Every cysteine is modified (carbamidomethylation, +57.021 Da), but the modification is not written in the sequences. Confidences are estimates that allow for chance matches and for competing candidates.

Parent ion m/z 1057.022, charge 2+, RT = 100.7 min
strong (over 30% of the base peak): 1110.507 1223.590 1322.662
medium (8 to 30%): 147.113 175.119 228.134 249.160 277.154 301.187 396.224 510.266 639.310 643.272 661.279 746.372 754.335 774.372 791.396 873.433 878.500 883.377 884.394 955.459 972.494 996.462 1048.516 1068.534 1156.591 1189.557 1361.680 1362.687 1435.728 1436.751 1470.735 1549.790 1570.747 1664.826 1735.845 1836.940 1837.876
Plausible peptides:
  YLTADNLVLNLQ(deam)DESFTR [99%]
Mods: deamidation on Q12
Formula: C93H145N23O33
Calculated mass: 2112.0375 Da
Explained intensity: 69%
Organism: Homo sapiens
Observed mass: 2112.029 Da
Order not fixed by the main ion series: Y1-L2, N6-L7, S15-F16
Peak identities:
y1: 175.119
int NL: 228.134
a2: 249.160
b2: 277.154
y4: 510.266
y5: 639.310
b6-17: 661.279
y6: 754.335
b7-17: 774.372
b7: 791.396
b8-17: 873.433
y7: 883.377
y8: 996.462
parent-17^2: 1048.516
y9: 1110.507
y10: 1223.590
y11: 1322.662
y13: 1549.790
y14: 1664.826
y15: 1735.845
b16: 1837.876

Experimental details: Species sampled: Homo sapiens. Urea lysis, TCEP/iodoacetamide, Lys-C then trypsin digestion, C18 desalting, hSAX fractionation pooled into 4 fractions; nanoLC C18 50 cm, 220 min gradient, Q Exactive Top10 HCD, label-free quantification. Tandem mass spectra were obtained by HCD.